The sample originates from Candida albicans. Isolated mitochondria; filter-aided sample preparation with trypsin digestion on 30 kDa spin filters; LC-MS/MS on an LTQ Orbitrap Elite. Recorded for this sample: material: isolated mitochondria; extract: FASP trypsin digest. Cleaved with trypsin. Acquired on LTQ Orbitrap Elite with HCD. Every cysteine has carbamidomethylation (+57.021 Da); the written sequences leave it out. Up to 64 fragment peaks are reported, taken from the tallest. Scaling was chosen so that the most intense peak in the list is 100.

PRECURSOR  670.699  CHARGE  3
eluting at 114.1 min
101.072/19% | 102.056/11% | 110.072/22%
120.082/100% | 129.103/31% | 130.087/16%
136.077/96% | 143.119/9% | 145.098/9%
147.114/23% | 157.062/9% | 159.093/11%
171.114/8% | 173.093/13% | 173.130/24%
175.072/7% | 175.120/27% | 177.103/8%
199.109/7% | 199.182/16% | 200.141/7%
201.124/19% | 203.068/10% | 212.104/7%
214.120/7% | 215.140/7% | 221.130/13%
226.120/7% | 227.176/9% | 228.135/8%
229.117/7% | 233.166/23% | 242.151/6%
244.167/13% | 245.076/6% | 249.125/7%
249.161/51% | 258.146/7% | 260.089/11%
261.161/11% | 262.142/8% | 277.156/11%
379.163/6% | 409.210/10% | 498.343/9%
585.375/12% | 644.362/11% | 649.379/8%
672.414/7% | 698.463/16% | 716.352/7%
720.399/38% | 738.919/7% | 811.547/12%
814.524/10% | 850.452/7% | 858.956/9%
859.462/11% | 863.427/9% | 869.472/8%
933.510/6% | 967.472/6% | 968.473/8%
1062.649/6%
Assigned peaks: imm Q at 101.072, imm E at 102.056, imm H at 110.072, imm Y at 136.077, y1 at 175.120, a2 at 249.161, b2 at 277.156, y4 at 498.343, y5 at 585.375, y6 at 698.463, y13 2+ at 738.919, y7 at 811.547, y15-NH3 2+ at 858.956, y15-NH3 2+ isotope at 859.462, y9 at 1062.649
Candidates:
1. YIQEGDLENHLLSPIIR, probability 99%
Share of listed intensity explained: 34% | Taxon: Candida albicans